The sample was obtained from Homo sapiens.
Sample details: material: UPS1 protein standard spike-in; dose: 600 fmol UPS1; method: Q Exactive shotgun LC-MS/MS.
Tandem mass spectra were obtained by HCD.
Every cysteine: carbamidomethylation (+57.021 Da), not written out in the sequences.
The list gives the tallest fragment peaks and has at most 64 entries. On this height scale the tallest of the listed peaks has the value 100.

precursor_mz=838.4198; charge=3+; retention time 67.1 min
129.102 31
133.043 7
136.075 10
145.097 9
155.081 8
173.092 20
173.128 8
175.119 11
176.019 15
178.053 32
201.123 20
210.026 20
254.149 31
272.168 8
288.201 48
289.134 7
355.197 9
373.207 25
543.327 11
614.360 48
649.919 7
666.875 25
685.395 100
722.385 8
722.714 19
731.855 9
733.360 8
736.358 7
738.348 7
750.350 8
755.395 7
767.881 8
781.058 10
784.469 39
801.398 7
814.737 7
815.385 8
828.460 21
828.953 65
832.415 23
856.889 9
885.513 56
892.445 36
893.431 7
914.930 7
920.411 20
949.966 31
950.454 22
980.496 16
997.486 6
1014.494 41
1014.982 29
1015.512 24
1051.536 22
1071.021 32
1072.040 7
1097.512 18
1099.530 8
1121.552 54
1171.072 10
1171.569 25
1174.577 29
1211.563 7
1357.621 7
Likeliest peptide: ATVTLEDHLACKCETVAAARPVT [0.99]
Mods: only the fixed ones | Chemical formula: C105H177N31O36S2 | Theoretical neutral mass: 2512.2414 Da | Error: -1.5 ppm | Backbone bonds with an ion: 18 of 22 | From protein: Platelet-derived growth factor subunit B (PDGFB, P01127) | Location: 168-190 | Organism: Homo sapiens | Measured neutral mass: 2512.238 Da
Marked peaks: 133.043 imm C(cam) | 145.097 a(2) | 155.081 b(2)-18 | 173.092 b(2) | 201.123 y(2)-18 | 254.149 b(3)-18 | 272.168 y(5)(2+) | 289.134 int CK | 355.197 b(4)-18 | 373.207 b(4) | 543.327 y(5) | 614.360 y(6) | 685.395 y(7) | 731.855 y(13)(2+) | 750.350 b(13)(2+) | 781.058 y(21)(3+) | 784.469 y(8) | 814.737 y(22)(3+) | 832.415 prec-18(3+) | 856.889 b(15)-17(2+) | 885.513 y(9) | 892.445 y(16)(2+) | 914.930 b(16)(2+) | 949.966 y(17)(2+) | 950.454 b(17)(2+) | 980.496 b(9) | 1014.494 y(18)(2+) | 1051.536 b(10) | 1071.021 y(19)(2+) | 1099.530 b(20)(2+) | 1121.552 y(20)(2+) | 1171.072 y(21)(2+) | 1171.569 y(21)(2+)+i | 1174.577 y(11) | 1211.563 b(11)